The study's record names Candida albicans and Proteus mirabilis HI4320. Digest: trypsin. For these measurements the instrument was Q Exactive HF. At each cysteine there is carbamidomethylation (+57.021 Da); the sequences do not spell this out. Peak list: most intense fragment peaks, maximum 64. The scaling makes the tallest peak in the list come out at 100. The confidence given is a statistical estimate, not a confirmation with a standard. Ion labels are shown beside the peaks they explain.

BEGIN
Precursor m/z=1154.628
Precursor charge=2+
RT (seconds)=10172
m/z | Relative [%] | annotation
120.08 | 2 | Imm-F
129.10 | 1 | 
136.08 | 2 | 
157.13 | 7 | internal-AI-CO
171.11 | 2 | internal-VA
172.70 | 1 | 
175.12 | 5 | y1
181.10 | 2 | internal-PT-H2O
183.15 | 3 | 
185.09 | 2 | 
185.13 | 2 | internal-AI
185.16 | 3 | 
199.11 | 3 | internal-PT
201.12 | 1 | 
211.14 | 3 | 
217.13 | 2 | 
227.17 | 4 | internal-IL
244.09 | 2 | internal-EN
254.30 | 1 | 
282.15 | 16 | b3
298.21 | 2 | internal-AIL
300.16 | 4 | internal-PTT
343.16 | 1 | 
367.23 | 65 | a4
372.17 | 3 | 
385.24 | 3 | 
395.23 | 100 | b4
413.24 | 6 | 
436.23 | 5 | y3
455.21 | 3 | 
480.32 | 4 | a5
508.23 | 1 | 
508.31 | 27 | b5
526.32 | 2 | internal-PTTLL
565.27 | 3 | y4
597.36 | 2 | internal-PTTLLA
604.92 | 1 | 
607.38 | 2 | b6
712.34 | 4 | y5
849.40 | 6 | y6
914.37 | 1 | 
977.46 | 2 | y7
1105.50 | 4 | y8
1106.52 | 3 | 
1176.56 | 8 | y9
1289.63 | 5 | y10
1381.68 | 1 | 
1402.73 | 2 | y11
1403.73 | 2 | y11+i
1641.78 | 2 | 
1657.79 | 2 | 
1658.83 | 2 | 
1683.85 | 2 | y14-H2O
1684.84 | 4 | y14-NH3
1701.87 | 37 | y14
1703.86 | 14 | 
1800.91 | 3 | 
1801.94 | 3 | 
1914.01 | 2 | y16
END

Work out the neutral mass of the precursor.
Neutral mass = 2 × (m/z − 1.00728) = 2307.241 Da.

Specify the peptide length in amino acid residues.
20 amino acid residues.

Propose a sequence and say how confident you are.
(-17.03)-QVAILVPTTLLAQQHFENFR
Confidence: very strong
Next best: none

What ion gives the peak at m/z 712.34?
You are looking at y5 at m/z 712.34, which corresponds to the last 5 residues (FENFR), charge 1+.

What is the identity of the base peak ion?
The signal at m/z 395.23 corresponds to b4, namely the first 4 residues (QVAI), charge 1+.

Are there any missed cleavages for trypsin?
Count: 0.

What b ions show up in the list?
b3, b4, b5 and b6.